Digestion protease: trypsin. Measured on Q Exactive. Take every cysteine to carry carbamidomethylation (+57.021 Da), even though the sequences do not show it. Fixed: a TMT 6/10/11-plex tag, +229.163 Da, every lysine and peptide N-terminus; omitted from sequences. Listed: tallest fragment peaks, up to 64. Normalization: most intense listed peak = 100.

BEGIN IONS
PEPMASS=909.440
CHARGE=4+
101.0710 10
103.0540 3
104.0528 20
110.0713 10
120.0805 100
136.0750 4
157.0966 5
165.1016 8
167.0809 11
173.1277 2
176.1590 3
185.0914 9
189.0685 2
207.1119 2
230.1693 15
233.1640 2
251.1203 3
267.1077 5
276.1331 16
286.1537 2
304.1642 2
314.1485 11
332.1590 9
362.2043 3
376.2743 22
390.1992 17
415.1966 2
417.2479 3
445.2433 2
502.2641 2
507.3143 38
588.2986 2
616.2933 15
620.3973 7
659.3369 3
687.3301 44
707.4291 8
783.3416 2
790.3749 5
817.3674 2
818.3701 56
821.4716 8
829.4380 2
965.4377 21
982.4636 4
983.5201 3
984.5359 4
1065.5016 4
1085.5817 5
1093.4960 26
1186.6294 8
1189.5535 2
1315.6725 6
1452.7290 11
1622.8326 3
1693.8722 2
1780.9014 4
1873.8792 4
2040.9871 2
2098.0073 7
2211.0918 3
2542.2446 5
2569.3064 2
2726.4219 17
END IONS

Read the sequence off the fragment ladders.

A precursor at m/z 909.440 with charge 4+ means a neutral mass of 3633.731 Da.

Reading the y ions from the C-terminus, with water plus a proton (19.018) as the start:
y1 376.2743: +357.2565 = K(+229.16)
y2 507.3143: +131.0400 = M
y3 620.3973: +113.0830 = L/I
y4 707.4291: +87.0318 = S
y5 821.4716: +114.0425 = N
y6 984.5359: +163.0643 = Y
y7 1085.5817: +101.0458 = T
y8 1186.6294: +101.0477 = T
y9 1315.6725: +129.0431 = E
y10 1452.7290: +137.0565 = H
y12 1622.8326: +170.1036 = a mass that would fit A + V, or G + L/I
y13 1693.8722: +71.0396 = A
y14 1780.9014: +87.0292 = S
y16 2040.9871: +260.0857 = a mass that would fit E + M
y17 2098.0073: +57.0202 = G
y18 2211.0918: +113.0845 = L/I
y? 2542.2446: +331.1528 = residues left unassigned
Spacing between the final y ion and MH+: 1092.49 = residues left unassigned

b series, reading in from the N-terminus, initial value a proton (1.007):
b1 390.1992: +389.1919 = C(+57.02) with the terminal +229.16
b3 616.2933: +226.0941 = a mass that would fit E + P
b4 687.3301: +71.0368 = A
b5 818.3701: +131.0400 = M
b6 965.4377: +147.0676 = F
b7 1093.4960: +128.0583 = Q

Putting the steps together: C[226.0941]AMFQ[331.1528]LG[260.0857]SA[170.1036]HETTYNSLMK. This is not a full sequence. I and L are not distinguished.

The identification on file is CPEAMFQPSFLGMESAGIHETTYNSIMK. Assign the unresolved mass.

226.0941: PE, 226.095 by calculation
331.1528: PSF, 331.153 by calculation
260.0857: ME, 260.083 by calculation
170.1036: GI, 170.106 by calculation
Peptide mass: 3633.738 Da (calculated).

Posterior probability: 0.99
Explained peaks: imm Q at 101.07 | imm M at 104.05 | imm H at 110.07 | imm F at 120.08 | imm Y at 136.08 | internal-PS-CO at 157.10 | internal-PS-H2O at 167.08 | internal-PS at 185.09 | internal-GM at 189.07 | whole tag at 230.17 | internal-HE at 267.11 | internal-FQ at 276.13 | internal-PSF-H2O at 314.15 | internal-PSF at 332.16 | a1 at 362.20 | y1 at 376.27 | b1 at 390.20 | internal-PSFL at 445.24 | internal-PSFLG at 502.26 | y2 at 507.31 | a3 at 588.30 | b3 at 616.29 | y3 at 620.40 | a4 at 659.34 | b4 at 687.33 | y4 at 707.43 | a5 at 790.37 | b5 at 818.37 | y5 at 821.47 | b6 at 965.44 | y6 at 984.54 | a7 at 1065.50 | y7 at 1085.58 | b7 at 1093.50 | y8 at 1186.63 | y9 at 1315.67 | y10 at 1452.73 | y12 at 1622.83 | y13 at 1693.87 | y14 at 1780.90 | y16 at 2040.99 | y17 at 2098.01 | y18 at 2211.09 | y21 at 2542.24